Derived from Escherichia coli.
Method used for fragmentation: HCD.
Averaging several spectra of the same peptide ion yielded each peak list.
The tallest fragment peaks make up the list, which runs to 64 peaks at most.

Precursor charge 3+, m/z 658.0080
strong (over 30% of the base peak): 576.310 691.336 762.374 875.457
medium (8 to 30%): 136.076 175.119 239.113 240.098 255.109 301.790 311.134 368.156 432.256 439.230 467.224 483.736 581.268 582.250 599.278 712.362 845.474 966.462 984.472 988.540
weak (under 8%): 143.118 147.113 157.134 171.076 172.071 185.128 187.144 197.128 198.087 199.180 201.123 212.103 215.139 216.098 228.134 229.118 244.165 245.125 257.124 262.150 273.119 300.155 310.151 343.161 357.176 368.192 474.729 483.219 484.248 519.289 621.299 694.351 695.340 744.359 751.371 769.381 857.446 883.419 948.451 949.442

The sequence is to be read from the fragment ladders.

The precursor appears at m/z 658.0080 with charge 3+; its neutral mass is 1971.002 Da.

The y series is read from the C-terminus and starts from water plus a proton (19.018):
y1 175.119: +156.101 = R
y2 262.150: +87.031 = S
y4 432.256: +170.106 = a gap consistent with A + V, or G + L/I
y5 519.289: +87.033 = S
y6 576.310: +57.021 = G
y7 691.336: +115.026 = D
y8 762.374: +71.038 = A
y9 875.457: +113.083 = L/I
y10 988.540: +113.083 = L/I
Interval from the last y ion to the full peptide (MH+): 983.47 = a gap (residues unknown)

Stepping through the b ions from the N-terminus, beginning from a proton (1.007):
b2 257.124: +256.117 = a mass that would fit Q + Q
b 484.248: +227.124 = a gap consistent with A + R, or L/I + N, or Q + V
b 599.278: +115.030 = D
b 712.362: +113.084 = L/I
b 769.381: +57.019 = G
b 883.419: +114.038 = N
b 984.472: +101.053 = T

So far the sequence reads <gap 256.117><gap 227.124>DLGNTLLADGS<gap 170.106>SR, with masses in place of the unread parts. Leu and Ile weigh the same, so both are written L.

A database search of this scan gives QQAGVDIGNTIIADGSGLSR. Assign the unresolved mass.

- QQ: calculated 256.117, observed 256.117
- AGV: calculated 227.127, observed 227.124
- GL: calculated 170.106, observed 170.106
Its calculated mass is 1971.002 Da, and the precursor gives 1971.002.

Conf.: 0.99
Interpreted peaks: 875.457 is y9, 762.374 is y8, 576.310 is y6, 691.336 is y7, 240.098 is b2-NH3, 175.119 is y1, 311.134 is b3-NH3, 368.156 is b4-NH3, 581.268 is b6-H2O, 988.540 is y10, 966.462 is b10-H2O, 467.224 is b5-NH3, 599.278 is b6, 255.109 is GNT-H2O internal, 582.250 is b6-NH3, 239.113 is b2-H2O, 712.362 is b7, 984.472 is b10, 432.256 is y4, 187.144 is TI-CO internal, 198.087 is NT-H2O internal, 257.124 is b2, 357.176 is IADG internal, 343.161 is AGVD internal, 185.128 is IA internal, 484.248 is b5, 519.289 is y5, 201.123 is LS internal, 694.351 is b7-H2O, 157.134 is IA-CO internal, 310.151 is b3-H2O, 216.098 is NT internal, 769.381 is b8, 273.119 is GNT internal, 751.371 is b8-H2O, 883.419 is b9, 245.125 is y2-NH3, 215.139 is TI internal, 300.155 is IAD internal, 262.150 is y2, 695.340 is b7-NH3, 857.446 is y9-H2O, 197.128 is TI-H2O internal, 172.071 is GN internal, 228.134 is AGV internal, 229.118 is DI internal, 744.359 is y8-H2O